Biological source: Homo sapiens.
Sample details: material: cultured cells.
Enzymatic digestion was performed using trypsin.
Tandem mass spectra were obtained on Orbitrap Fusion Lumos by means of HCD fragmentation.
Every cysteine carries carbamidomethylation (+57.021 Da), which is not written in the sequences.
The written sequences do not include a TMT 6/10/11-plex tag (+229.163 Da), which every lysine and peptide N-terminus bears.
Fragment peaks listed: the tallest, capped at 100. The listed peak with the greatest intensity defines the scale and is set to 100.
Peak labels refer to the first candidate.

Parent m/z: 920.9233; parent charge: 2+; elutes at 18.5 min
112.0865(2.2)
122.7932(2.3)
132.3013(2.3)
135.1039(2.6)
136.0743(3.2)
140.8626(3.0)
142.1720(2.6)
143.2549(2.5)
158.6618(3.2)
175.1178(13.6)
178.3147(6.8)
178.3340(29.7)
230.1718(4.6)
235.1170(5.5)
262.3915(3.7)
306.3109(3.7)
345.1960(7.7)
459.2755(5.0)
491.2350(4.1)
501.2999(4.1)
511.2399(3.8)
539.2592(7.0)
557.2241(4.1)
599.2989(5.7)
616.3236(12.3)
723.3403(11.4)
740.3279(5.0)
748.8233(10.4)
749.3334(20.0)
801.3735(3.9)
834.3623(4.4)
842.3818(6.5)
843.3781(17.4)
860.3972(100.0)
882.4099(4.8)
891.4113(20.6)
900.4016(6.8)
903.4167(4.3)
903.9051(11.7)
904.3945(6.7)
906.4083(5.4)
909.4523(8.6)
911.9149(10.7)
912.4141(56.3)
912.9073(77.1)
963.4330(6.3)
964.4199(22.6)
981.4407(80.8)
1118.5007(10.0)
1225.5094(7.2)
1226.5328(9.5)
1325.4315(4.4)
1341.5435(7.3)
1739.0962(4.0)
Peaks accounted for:
175.1178,y1 +R
539.2592,y5
723.3403,y7 +PS
860.3972,y8 +H
1225.5094,y11 +YSD
748.8233,y13^2 +RD
345.1960,b1 +D
501.2999,b2 +R
616.3236,b3 +D
981.4407,b6 +YSD
1118.5007,b7 +H
842.3818,y8-H2O
843.3781,y8-NH3
599.2989,b3-NH3
963.4330,b6-H2O
964.4199,b6-NH3
911.9149,parent-H2O^2
912.4141,parent-NH3^2
235.1170,internal HP
112.0865,immonium R-NH3
136.0743,immonium Y
Leading candidate: DRDYSDHPSGGSYR
Certainty: confident, 99%
Theoretical neutral mass: 1839.8339 Da
Precursor mass error: -1.0 ppm
Share of listed intensity explained: 58%
Backbone bonds with an ion: 7 of 13
Stretches of unproven order: Y4-D6, P8-S9, G10-Y13